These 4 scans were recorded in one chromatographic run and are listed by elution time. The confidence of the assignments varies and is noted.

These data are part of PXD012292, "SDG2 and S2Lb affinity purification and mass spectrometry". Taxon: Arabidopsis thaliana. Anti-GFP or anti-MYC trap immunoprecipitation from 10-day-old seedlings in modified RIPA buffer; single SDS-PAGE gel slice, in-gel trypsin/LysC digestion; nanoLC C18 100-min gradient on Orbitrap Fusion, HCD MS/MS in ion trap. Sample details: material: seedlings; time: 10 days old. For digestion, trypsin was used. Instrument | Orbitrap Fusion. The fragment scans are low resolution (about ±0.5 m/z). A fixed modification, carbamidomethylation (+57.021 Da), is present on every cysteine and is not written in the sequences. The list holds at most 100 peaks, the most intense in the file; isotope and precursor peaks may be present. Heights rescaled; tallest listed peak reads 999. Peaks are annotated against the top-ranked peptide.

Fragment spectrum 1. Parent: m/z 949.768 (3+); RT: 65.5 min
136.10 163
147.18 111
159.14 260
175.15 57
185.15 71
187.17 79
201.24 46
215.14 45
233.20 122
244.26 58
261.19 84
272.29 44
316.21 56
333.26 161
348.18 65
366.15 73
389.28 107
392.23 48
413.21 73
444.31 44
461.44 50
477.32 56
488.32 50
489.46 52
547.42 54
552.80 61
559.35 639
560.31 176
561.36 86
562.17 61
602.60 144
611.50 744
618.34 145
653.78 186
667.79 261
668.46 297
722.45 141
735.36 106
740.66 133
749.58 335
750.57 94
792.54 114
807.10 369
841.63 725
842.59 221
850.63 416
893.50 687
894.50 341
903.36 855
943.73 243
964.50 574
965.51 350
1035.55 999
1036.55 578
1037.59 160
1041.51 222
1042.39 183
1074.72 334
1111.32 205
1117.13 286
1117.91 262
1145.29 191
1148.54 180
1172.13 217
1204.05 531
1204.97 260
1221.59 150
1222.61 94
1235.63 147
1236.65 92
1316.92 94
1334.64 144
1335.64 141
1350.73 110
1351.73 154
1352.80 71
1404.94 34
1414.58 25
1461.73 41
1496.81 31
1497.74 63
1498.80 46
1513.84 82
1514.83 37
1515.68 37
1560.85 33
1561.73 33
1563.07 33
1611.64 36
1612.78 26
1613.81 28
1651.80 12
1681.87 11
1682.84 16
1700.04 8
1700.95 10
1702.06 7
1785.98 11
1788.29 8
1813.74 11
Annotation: y9 = 1035.55 | b12++ = 611.50 | b16-H2O++ = 841.63 | y7 = 893.50 | y4 = 559.35 | y9 iso1 = 1036.55 | y8 = 964.50 | b16++ = 850.63 | b15++ = 807.10 | y8 iso1 = 965.51 | y7 iso1 = 894.50 | b14++ = 749.58 | b13++ = 667.79 | W immonium = 159.14 | b22++ = 1145.29 | y10 = 1148.54 | y4 iso1 = 560.31 | Y immonium = 136.10 | y2 = 333.26 | b12 = 1221.59 | y11 = 1235.63 | y11++ = 618.34 | b13 = 1334.64 | b13 iso1 = 1335.64 | y5 = 722.45 | b14-H2O++ = 740.66 | y1 = 147.18 | y12 = 1350.73 | b12 iso1 = 1222.61 | y11 iso1 = 1236.65 | y13 = 1513.84 | b14 = 1497.74 | y2-NH3 = 316.21 | b14 iso1 = 1498.80 | y3-H2O = 444.31 | y13 iso1 = 1514.83 | y13-NH3 = 1496.81
Best hit: VGGTNHSH[+15.9949]ATQDLYDSIAAGNYPEWK 0.50 or VGGTNH[+15.9949]SHATQDLYDSIAAGNYPEWK 0.20 or another sequence or form 0.30
The peaks do not settle the modification site.

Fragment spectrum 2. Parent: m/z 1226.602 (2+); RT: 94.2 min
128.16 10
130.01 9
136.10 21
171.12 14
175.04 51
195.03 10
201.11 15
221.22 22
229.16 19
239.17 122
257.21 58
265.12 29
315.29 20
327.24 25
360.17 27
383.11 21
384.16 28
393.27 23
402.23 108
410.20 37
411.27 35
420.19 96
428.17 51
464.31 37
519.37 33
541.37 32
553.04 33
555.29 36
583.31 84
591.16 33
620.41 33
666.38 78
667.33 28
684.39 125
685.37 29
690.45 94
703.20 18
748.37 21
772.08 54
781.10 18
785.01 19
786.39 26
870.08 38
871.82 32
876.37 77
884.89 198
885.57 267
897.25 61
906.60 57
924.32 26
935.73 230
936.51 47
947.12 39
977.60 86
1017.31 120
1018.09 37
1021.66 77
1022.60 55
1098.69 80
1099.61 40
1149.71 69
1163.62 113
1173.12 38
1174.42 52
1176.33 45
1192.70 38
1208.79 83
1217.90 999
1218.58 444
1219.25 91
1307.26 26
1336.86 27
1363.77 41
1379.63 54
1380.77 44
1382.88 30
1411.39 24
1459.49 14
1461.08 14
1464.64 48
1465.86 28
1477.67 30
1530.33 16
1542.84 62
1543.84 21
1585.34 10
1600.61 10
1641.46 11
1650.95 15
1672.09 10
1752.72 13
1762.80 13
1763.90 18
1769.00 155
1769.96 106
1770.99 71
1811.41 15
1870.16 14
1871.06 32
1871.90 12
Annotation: p-H2O++ = 1217.90 | p-NH3++ = 1218.58 | y16++ = 935.73 | y15++ = 884.89 | y15 = 1769.00 | b5 = 684.39 | b2-H2O = 239.17 | y17++ = 1017.31 | b3-H2O = 402.23 | y15 iso1 = 1769.96 | b3 = 420.19 | y6 = 690.45 | b4 = 583.31 | y18++ = 1098.69 | b5-H2O = 666.38 | y9 = 1021.66 | y10 = 1149.71 | y13 = 1542.84 | b2 = 257.21 | y8 = 906.60 | y9 iso1 = 1022.60 | y13++ = 772.08 | y12 = 1379.63 | y1 = 175.04 | y12 iso1 = 1380.77 | y4 = 464.31 | a4 = 555.29 | b5 iso1 = 685.37 | y3 = 393.27 | y13 iso1 = 1543.84 | Y immonium = 136.10 | b14 = 1762.80 | a1 = 128.16
Best hit: [+42.0106]-LTYYTPEYETKDTDILAAFR 0.85 or another sequence or form 0.15
Matched intensity: 61%
Cleavages seen: 13 of 19

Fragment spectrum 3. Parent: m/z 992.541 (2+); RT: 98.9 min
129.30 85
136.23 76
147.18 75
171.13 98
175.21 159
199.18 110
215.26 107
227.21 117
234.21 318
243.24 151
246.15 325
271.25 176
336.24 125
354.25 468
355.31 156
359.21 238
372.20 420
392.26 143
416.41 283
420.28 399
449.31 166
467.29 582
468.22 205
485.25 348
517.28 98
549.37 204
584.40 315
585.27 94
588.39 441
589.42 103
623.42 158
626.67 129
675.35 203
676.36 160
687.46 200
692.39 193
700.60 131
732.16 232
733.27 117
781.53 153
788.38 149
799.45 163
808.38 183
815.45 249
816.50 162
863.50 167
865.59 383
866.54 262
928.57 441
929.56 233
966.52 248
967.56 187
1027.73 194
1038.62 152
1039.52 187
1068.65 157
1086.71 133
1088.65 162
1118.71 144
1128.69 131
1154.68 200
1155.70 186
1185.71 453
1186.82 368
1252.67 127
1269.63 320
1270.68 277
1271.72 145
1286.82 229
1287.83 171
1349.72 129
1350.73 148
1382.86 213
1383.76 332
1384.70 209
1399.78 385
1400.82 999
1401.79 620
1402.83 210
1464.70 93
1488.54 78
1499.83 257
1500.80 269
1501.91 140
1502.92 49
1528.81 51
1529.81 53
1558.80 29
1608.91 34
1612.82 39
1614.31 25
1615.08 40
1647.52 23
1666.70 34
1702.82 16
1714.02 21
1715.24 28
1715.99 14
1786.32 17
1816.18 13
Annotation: y14 = 1400.82 | y14 iso1 = 1401.79 | b4-H2O = 467.29 | b3-H2O = 354.25 | y12 = 1185.71 | y6 = 588.39 | y9 = 928.57 | b3 = 372.20 | y12 iso1 = 1186.82 | b4 = 485.25 | y14-NH3 = 1383.76 | y2 = 246.15 | b5 = 584.40 | y4 = 416.41 | y15 iso1 = 1500.80 | y15 = 1499.83 | y8 = 815.45 | y3 = 359.21 | y9 iso1 = 929.56 | y13 = 1286.82 | y14-NH3 iso1 = 1384.70 | b4-H2O iso1 = 468.22 | y7 = 687.46 | y10 = 1027.73 | b10-NH3 = 1039.52 | b2 = 271.25 | y13 iso1 = 1287.83 | b7 = 799.45 | y8 iso1 = 816.50 | y1 = 175.21 | b3-H2O iso1 = 355.31 | b7-H2O = 781.53 | b10-H2O = 1038.62 | a2 = 243.24 | y11 = 1128.69 | y6 iso1 = 589.42 | b5 iso1 = 585.27 | y16 = 1612.82 | b16-NH3 = 1608.91 | y17 = 1714.02
Best hit: [+42.0106]-EVTIVNTGTVLQVGDGIAR 0.90
Matched intensity: 55%
Cleavages seen: 16 of 18
Organism: Arabidopsis thaliana

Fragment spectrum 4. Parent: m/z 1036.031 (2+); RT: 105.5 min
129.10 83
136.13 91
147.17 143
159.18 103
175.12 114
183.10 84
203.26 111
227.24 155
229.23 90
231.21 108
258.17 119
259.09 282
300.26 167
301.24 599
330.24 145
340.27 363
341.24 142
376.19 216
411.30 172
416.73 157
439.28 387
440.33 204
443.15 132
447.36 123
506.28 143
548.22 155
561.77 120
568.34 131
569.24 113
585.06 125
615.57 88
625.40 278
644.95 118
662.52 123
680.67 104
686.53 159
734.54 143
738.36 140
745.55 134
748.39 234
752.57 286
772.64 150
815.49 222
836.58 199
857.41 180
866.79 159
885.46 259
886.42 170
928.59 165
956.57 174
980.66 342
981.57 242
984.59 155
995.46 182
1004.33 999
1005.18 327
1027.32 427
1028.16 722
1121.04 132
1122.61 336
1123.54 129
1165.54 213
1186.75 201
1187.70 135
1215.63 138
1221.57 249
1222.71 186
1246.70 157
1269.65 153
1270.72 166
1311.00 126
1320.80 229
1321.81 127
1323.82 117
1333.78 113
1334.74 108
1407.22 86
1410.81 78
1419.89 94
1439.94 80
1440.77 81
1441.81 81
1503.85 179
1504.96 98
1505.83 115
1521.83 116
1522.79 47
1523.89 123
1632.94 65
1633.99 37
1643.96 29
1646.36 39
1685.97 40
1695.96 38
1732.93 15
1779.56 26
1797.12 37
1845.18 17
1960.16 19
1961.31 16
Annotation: none
Best hit: unassigned